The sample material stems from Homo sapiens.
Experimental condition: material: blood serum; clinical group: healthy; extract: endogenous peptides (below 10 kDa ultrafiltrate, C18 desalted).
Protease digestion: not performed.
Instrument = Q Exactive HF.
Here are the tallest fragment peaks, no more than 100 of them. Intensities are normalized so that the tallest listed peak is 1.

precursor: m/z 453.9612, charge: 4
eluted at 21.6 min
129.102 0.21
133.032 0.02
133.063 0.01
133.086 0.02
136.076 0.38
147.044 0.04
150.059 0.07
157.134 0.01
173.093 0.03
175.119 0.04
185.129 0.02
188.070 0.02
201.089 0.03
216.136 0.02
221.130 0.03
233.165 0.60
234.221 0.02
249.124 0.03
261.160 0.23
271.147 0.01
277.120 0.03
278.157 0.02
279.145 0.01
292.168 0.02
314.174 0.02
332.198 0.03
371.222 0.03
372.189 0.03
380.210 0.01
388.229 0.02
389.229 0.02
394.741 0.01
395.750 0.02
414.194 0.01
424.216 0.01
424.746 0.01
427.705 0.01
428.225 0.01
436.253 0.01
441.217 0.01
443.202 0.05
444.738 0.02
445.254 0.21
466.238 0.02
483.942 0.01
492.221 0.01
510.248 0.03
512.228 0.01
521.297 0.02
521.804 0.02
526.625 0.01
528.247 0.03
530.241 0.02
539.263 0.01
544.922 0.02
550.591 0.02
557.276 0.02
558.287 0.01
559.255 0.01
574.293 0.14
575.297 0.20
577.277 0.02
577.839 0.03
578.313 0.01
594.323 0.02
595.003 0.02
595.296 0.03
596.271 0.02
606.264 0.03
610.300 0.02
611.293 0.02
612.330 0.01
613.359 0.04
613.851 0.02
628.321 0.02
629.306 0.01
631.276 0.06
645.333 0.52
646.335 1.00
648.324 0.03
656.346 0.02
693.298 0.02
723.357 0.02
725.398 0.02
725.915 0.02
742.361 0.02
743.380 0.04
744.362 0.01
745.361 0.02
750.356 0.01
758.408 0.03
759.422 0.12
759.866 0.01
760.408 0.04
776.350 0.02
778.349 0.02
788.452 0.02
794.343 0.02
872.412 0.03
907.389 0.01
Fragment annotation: 136.076 -> Y immonium, 150.059 -> y1+, 743.380 -> y6+, 528.247 -> y4+, 872.412 -> y7+, 510.248 -> y8++, 606.264 -> b5+, 372.189 -> y6++, 550.591 -> y14+++, 278.157 -> y2+, 656.346 -> y5+, 693.298 -> b6+, 794.343 -> b7+, 427.705 -> y7-H2O++, 441.217 -> y3+
Match: YNRGDSTFESKSYKM
Est. probability: 90%
Modified residues: none
Elemental formula: C78H117N21O27S
Precursor mass error: +0.5 ppm
Share of listed intensity explained: 14%
Bond coverage: 11 of 14
Residues the ladder does not order: N2-D5